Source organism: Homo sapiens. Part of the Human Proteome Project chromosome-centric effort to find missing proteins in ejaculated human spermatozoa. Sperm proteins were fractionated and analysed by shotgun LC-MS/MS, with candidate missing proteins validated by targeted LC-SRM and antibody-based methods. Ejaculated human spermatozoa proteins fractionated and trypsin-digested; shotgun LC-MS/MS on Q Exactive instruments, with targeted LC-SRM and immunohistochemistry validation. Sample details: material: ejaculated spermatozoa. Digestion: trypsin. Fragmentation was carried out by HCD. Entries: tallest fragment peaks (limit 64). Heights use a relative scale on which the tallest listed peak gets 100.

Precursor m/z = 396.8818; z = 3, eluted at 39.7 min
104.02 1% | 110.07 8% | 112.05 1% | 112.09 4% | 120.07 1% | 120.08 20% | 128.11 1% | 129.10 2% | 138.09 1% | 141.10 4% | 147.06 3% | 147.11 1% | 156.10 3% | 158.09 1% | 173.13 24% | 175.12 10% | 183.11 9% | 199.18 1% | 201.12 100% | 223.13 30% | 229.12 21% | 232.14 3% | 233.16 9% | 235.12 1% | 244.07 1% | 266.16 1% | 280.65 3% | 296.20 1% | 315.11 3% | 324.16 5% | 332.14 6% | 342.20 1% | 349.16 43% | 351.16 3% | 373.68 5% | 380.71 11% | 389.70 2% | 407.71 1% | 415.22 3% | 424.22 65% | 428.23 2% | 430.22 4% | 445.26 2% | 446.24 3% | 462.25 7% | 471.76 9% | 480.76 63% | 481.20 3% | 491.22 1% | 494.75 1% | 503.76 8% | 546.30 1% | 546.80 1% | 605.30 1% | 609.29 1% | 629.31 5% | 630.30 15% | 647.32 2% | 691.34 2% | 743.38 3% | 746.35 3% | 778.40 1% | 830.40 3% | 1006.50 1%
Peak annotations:
| m/z | ion |
|---|---|
| 112.09 | imm(R-NH3) |
| 158.09 | y(1)-NH3 |
| 175.12 | y(1) |
| 201.12 | a(2) |
| 223.13 | y(4)(2+) |
| 229.12 | b(2) |
| 232.14 | y(2) |
| 280.65 | y(5)(2+) |
| 324.16 | y(6)(2+) |
| 342.20 | b(3) |
| 380.71 | y(7)(2+) |
| 415.22 | y(8)-H2O(2+) |
| 424.22 | y(8)(2+) |
| 428.23 | y(4)-NH3 |
| 445.26 | y(4) |
| 471.76 | y(9)-H2O(2+) |
| 480.76 | y(9)(2+) |
| 629.31 | y(6)-H2O |
| 630.30 | y(6)-NH3 |
| 647.32 | y(6) |
| 743.38 | y(7)-NH3 |
| 830.40 | y(8)-NH3 |
Best candidate: DLLSISDGRGR, 99%
PTMs: none
Elemental formula: C48H85N17O18
Calculated mass: 1187.6258 Da
Share of listed intensity explained: 65%
Source protein: Myeloid leukemia factor 1 (MLF1, P58340)
Protein's organism: Homo sapiens